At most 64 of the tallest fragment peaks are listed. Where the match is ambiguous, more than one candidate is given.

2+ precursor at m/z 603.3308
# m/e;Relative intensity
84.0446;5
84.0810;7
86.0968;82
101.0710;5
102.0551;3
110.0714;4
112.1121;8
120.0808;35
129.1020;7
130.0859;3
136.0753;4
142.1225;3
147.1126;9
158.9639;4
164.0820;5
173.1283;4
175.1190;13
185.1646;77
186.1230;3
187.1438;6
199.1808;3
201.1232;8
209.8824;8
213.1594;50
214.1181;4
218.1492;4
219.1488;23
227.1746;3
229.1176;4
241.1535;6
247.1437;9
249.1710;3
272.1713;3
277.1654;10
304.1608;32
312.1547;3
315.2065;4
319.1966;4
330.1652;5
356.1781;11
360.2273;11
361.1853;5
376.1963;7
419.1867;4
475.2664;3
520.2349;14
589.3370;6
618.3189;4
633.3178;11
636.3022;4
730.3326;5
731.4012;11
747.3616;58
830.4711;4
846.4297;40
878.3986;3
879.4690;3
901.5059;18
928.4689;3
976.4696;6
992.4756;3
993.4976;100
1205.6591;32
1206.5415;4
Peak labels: 993.50 is y8 | 86.10 is imm L/I | 185.16 is a2 | 747.36 is y6 | 213.16 is b2 | 846.43 is y7 | 120.08 is imm F | 1205.66 is p | 304.16 is y2 | 219.15 is FV-CO internal | 520.23 is y4 | 175.12 is y1 | 360.23 is b3 | 633.32 is y5 | 247.14 is FV internal | 976.47 is y8-NH3 | 84.04 is imm E-H2O | 730.33 is y6-NH3 | 361.19 is FVN internal | 330.17 is LTD internal | 214.12 is VN internal | 419.19 is y3 | 186.12 is VN-CO internal | 312.15 is LTD-H2O internal | 102.06 is imm E
Candidates:
1. VIFVNLTDER, very high
Mods: none | Elemental formula: C54H88N14O17 | Monoisotopic mass: 1204.6452 Da | Precursor mass error: +1.5 ppm | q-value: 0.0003 | From protein: Ribosomal protein S12 methylthiotransferase accessory factor YcaO (ArCOG02882, PF02624, COG1944) (NCAV_1569, A0A2K5ASZ8) | Measured neutral mass: 1204.647 Da | Order not shown by the fragments: V1-I2

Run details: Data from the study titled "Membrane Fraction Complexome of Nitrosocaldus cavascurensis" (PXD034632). Sample: Candidatus Nitrosocaldus cavascurensis. The peptides come from proteins digested with trypsin. Measurements were performed with Q Exactive HF as the instrument. Multiply charged fragments may be listed at their singly charged m/z, since the data were charge-deconvoluted.